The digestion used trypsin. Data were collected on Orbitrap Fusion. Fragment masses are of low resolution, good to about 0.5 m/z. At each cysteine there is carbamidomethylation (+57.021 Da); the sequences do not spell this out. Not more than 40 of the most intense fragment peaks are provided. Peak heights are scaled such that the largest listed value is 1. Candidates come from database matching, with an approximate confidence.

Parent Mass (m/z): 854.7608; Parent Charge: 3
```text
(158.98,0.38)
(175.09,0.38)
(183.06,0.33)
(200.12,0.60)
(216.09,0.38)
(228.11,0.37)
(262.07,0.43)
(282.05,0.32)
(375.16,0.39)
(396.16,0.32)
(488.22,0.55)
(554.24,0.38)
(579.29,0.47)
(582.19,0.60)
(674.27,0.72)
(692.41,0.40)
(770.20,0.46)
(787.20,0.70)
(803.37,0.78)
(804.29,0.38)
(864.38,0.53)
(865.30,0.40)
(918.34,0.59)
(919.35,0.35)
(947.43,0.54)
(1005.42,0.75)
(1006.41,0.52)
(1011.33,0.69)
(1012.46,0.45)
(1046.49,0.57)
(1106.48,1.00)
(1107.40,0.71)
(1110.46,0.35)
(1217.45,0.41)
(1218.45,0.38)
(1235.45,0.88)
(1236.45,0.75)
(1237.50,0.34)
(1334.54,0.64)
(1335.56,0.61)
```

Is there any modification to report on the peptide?
No.

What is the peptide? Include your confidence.
1) TSLDNQQLSQIVETSDEWIISR: secure, 99%

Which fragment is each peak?
y9 1106.48
y10 1235.45
y6 803.37
y10 iso1 1236.45
y8 1005.42
y5 674.27
y9 iso1 1107.40
b7 787.20
y11 1334.54
y11 iso1 1335.56
y7 918.34
y4 488.22
y8 iso1 1006.41
b7-NH3 or b14-H2O 2+ 770.20
y2 262.07
y3 375.16
y6 iso1 804.29
immonium W 158.98
y1 175.09
y7 iso1 919.35

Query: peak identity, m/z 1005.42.
The signal at m/z 1005.42 corresponds to y8, namely the last 8 residues (SDEWIISR), charge 1+.

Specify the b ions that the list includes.
b7.